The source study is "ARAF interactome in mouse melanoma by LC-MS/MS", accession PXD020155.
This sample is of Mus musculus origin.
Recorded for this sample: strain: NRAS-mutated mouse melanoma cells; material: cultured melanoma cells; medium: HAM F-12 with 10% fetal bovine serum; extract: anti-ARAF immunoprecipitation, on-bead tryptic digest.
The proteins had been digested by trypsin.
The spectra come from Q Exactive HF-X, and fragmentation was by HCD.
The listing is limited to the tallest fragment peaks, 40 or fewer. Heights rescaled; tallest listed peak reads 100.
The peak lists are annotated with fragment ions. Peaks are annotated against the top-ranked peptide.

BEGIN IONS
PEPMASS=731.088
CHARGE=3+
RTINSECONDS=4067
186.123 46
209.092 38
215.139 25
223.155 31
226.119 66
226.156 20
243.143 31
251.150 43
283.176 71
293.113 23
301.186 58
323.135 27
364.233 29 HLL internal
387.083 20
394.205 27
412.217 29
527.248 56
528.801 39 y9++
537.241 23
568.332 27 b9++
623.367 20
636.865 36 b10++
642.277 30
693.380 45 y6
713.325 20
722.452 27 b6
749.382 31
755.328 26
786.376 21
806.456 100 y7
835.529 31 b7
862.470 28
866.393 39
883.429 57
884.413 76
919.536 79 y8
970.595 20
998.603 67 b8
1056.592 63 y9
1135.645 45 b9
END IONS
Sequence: RELLPLIYHHLLQAGYVR
How sure: fairly confident, 90%
Also possible: none close
Modified residues: none
Formula: C103H163N29O24
Share of listed intensity explained: 37%
Cleavages seen: 7 of 17
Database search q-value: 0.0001
Source protein: Treacle protein (Tcof1, O08784)
Neutral mass: 2190.242 Da
Order not shown by the fragments: R1-L6, Q13-R18